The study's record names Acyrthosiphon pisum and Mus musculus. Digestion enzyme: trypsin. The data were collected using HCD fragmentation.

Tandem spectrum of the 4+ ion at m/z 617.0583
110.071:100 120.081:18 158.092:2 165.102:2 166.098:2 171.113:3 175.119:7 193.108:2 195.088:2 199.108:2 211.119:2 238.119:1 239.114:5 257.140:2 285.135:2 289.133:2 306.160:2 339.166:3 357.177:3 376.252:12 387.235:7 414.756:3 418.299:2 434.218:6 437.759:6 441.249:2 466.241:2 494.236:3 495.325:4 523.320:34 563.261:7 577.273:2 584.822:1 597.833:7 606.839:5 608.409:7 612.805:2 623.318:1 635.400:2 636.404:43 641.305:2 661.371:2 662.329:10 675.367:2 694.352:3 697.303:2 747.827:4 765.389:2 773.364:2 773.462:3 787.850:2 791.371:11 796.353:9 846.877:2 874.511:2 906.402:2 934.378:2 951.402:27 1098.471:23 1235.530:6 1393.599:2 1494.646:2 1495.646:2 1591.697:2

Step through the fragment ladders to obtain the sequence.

The uncharged mass of the precursor at m/z 617.0583 (4+) is 2464.204 Da.

Starting from water plus a proton (19.018), the y series reads from the C-terminus:
y1 175.119: +156.101 = R
y2 306.160: +131.041 = M
y3 434.218: +128.058 = Q
y4 563.261: +129.043 = E
y5 662.329: +99.068 = V
y6 791.371: +129.042 = E
y7 951.402: +160.031 = C(+57.02)
y8 1098.471: +147.069 = F
y9 1235.530: +137.059 = H
y11 1393.599: +158.069 = perhaps A + S, or G + T (order unknown)
y12 1494.646: +101.047 = T
y13 1591.697: +97.051 = P
From: last y ion; to: whole peptide (MH+); difference: 873.51 = an unread stretch

The b series is read from the N-terminus and starts from a proton (1.007):
b1 376.252: +375.245 = A with the terminal +304.21
b2 523.320: +147.068 = F
b3 636.404: +113.084 = L/I
b4 773.462: +137.058 = H
b5 874.511: +101.049 = T

Partial sequence: [+304.2071]-AFLHTPT[gap 158.069]HFC[+57.0215]EVEQMR. Leu and Ile weigh the same, so both are written L.

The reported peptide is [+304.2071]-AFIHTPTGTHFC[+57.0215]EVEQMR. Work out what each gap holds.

Gap 158.069 -> GT (158.069)
Its calculated mass is 2464.195 Da, and the precursor gives 2464.204.

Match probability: 99%
Fragment assignments:
m/z 110.071: immonium H
m/z 120.081: immonium F
m/z 158.092: y1-NH3
m/z 171.113: int TP-CO
m/z 175.119: y1
m/z 199.108: int TP
m/z 211.119: int HT-CO
m/z 239.114: int HT
m/z 257.140: int HF-CO
m/z 285.135: int HF
m/z 289.133: y2-NH3
m/z 306.160: y2
m/z 339.166: int VEQ-H2O
m/z 357.177: int VEQ
m/z 376.252: b1
m/z 387.235: b4 2+
m/z 434.218: y3
m/z 437.759: b5 2+
m/z 494.236: int PTGTH
m/z 495.325: a2
m/z 523.320: b2
m/z 563.261: y4
m/z 606.839: b9-H2O 2+
m/z 608.409: a3
m/z 612.805: precursor-NH3 4+
m/z 636.404: b3
m/z 641.305: int PTGTHF
m/z 662.329: y5
m/z 675.367: b10-H2O 2+
m/z 697.303: y11 2+
m/z 747.827: y12 2+
m/z 773.364: y6-H2O
m/z 773.462: b4
m/z 791.371: y6
m/z 796.353: y13 2+
m/z 846.877: y14 2+
m/z 874.511: b5
m/z 906.402: y15-H2O 2+
m/z 934.378: y7-NH3
m/z 951.402: y7
m/z 1098.471: y8
m/z 1235.530: y9
m/z 1393.599: y11
m/z 1494.646: y12
m/z 1495.646: y12 isotope
m/z 1591.697: y13